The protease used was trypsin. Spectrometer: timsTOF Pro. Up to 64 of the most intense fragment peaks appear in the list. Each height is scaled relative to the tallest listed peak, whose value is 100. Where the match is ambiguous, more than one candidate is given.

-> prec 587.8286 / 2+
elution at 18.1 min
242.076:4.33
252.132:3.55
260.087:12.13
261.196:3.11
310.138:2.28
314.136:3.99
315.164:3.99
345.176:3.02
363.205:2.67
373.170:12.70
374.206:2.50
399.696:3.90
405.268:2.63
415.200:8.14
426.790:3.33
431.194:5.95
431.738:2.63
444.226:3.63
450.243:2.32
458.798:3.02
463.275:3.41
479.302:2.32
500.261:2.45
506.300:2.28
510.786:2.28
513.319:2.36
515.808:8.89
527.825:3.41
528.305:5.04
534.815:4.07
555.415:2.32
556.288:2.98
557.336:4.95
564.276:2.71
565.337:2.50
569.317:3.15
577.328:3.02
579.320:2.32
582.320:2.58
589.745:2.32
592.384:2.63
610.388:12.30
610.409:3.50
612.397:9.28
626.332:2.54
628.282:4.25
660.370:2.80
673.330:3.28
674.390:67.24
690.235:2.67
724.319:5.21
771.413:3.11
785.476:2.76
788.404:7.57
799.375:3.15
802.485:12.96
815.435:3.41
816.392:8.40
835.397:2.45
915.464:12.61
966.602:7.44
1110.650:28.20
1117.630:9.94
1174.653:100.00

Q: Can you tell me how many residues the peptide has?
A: Peptide length = 11 residues.

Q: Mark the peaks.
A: 506.300 = y4, 674.390 = y6 +PA, 802.485 = y7 +K, 515.808 = y9++ +DL, 1117.630 = y10 +S, 260.087 = b3 +GSD, 373.170 = b4 +L, 816.392 = b8, 915.464 = b9 +V, 610.388 = y6-CH4SO, 966.602 = y9-CH4SO, 242.076 = b3-H2O, 799.375 = b8-NH3, 399.696 = b8-H2O++, 345.176 = a4, 579.320 = prec-NH3++, 1174.653 = prec, 415.200 = int(PAM[+15.9949]V), 444.226 = int(KPAM[+15.9949])

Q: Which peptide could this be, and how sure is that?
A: GSDLKPAM[+15.9949]VIK - 99%

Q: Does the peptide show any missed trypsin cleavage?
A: No.

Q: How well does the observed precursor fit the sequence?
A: -0.1 ppm, based on a calculated m/z of 587.8286.

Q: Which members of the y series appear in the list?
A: y4, y6, y7, y9 and y10.

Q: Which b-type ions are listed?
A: b3, b4, b8 and b9.